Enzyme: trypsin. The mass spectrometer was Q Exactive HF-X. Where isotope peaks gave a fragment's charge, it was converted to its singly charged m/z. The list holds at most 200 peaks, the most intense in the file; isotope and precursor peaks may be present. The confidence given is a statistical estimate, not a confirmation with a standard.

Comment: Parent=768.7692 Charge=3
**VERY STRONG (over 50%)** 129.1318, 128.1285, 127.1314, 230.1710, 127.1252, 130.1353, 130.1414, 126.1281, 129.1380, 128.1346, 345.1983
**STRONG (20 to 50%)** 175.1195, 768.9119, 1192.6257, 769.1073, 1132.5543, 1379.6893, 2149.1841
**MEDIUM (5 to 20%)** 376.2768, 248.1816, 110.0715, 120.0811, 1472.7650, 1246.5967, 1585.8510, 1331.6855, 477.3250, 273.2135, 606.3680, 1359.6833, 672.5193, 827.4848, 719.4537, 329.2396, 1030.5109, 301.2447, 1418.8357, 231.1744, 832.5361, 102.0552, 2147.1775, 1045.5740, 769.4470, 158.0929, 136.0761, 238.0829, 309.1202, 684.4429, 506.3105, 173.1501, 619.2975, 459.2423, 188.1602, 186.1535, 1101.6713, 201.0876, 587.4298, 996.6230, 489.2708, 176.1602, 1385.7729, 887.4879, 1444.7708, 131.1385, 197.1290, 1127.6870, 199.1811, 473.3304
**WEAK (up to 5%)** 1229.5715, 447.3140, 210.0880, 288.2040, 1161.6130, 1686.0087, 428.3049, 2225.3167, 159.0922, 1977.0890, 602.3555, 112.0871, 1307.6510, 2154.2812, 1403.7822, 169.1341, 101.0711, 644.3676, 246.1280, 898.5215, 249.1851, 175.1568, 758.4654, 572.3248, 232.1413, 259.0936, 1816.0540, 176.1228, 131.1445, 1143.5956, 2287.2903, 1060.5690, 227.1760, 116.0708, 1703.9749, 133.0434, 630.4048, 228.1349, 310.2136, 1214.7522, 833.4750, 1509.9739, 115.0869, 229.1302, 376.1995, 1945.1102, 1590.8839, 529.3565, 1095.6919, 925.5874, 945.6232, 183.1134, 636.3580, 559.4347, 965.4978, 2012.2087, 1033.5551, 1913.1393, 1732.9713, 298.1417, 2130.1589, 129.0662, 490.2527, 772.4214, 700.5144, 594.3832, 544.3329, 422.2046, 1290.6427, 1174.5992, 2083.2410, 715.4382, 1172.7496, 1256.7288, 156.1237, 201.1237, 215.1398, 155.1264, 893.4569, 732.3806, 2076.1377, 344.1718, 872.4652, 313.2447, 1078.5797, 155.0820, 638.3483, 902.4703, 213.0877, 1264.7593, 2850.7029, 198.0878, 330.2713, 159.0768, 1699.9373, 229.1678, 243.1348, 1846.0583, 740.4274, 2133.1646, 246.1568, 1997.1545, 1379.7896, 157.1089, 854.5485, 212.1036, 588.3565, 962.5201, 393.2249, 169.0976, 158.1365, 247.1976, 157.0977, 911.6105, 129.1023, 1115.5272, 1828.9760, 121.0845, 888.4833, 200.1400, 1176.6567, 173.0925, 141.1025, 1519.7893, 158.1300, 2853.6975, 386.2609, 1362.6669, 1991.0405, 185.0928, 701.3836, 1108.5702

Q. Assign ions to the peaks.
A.
immonium E 102.0552
immonium R-NH3 112.0871
reporter ion 126.1281
reporter ion 127.1252
reporter ion 127.1314
reporter ion 128.1285
reporter ion 128.1346
reporter ion 129.1318
reporter ion 129.1380
reporter ion 130.1353
reporter ion 130.1414
reporter ion 131.1385
reporter ion 131.1445
intact tag 230.1710
intact tag M+1 231.1744
y(1) 376.2768
y(2) 477.3250
b(2) 490.2527
y(3)-H2O 588.3565
y(3) 606.3680
b(3) 619.2975
y(4) 719.4537
b(4) 732.3806
y(5) 832.5361
y(6) 945.6232
b(7)-NH3 1115.5272
b(7) 1132.5543
y(8) 1172.7496
b(8)-NH3 1229.5715
b(8) 1246.5967
a(9) 1331.6855
b(9) 1359.6833
a(10) 1444.7708
b(10) 1472.7650
b(11) 1585.8510
y(12) 1686.0087

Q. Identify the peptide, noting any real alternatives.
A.
* [+229.1629]-MEELREDNIILIETK[+229.1629]	firm